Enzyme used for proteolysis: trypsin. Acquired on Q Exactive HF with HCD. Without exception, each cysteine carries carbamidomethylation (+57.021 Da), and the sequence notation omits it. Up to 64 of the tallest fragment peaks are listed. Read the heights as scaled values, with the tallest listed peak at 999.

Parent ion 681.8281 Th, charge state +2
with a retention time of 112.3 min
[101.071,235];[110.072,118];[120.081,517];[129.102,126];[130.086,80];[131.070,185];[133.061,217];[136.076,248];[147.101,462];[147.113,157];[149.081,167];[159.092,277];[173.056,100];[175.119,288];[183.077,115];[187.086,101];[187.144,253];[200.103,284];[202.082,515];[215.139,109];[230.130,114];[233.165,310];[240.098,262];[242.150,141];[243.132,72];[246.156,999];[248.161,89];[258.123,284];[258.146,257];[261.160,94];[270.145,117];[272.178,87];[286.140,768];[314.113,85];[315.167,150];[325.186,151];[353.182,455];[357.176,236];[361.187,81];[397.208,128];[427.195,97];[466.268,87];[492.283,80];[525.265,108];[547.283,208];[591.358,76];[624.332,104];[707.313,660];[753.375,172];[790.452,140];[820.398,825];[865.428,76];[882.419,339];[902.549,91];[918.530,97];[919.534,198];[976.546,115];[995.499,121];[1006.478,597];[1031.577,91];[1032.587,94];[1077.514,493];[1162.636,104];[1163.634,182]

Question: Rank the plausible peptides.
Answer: DGIAWLCSVDAR - firm, 99%

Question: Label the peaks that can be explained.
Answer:
175.119  y1
246.156  y2
361.187  y3
547.283  y5
707.313  y6
820.398  y7
1006.478  y8
1077.514  y9
173.056  b2
286.140  b3
357.176  b4
258.146  a3
242.150  int(GIA)
159.092  imm W

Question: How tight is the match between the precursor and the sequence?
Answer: Referenced to the computed m/z of 681.8272, the error is +1.4 ppm.